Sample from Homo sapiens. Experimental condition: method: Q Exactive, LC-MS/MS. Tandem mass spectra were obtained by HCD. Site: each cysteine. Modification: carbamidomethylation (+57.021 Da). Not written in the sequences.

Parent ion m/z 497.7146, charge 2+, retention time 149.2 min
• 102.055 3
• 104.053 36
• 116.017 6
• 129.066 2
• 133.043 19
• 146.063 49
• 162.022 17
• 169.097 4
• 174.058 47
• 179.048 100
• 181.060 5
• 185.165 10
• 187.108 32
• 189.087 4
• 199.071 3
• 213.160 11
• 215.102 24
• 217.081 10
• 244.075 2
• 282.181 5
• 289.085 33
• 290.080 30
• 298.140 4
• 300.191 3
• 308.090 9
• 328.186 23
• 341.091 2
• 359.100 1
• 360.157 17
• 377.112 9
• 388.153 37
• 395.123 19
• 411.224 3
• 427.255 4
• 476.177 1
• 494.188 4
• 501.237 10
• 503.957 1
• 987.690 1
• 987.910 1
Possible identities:
* (ac)-MDVLVSEC, 0.99
Modifications: acetylation on the N-terminus; Monoisotopic mass: 993.4147 Da; Precursor error: -0.1 ppm; Share of listed intensity explained: 92%; Protein match: Arginine--tRNA ligase, cytoplasmic (RARS1, P54136); Location: 1-8; Organism: Homo sapiens; Precursor neutral mass: 993.415 Da
Peak labels:
• 102.055 3 = imm E
• 104.053 36 = imm M
• 116.017 6 = ?
• 129.066 2 = ?
• 133.043 19 = imm C(cam)
• 146.063 49 = a1
• 162.022 17 = ?
• 169.097 4 = int. VS-H2O
• 174.058 47 = b1
• 179.048 100 = y1
• 181.060 5 = ?
• 185.165 10 = int. VL-CO
• 187.108 32 = int. VS
• 189.087 4 = int. SE-CO
• 199.071 3 = int. SE-H2O
• 213.160 11 = int. VL
• 215.102 24 = int. DV
• 217.081 10 = int. SE
• 244.075 2 = ?
• 282.181 5 = int. LVS-H2O
• 289.085 33 = b2
• 290.080 30 = y2-H2O
• 298.140 4 = ?
• 300.191 3 = int. LVS
• 308.090 9 = y2
• 328.186 23 = int. DVL
• 341.091 2 = ?
• 359.100 1 = ?
• 360.157 17 = a3
• 377.112 9 = y3-H2O
• 388.153 37 = b3
• 395.123 19 = y3
• 411.224 3 = ?
• 427.255 4 = int. DVLV
• 476.177 1 = y4-H2O
• 494.188 4 = y4
• 501.237 10 = b4
• 503.957 1 = ?
• 987.690 1 = ?
• 987.910 1 = ?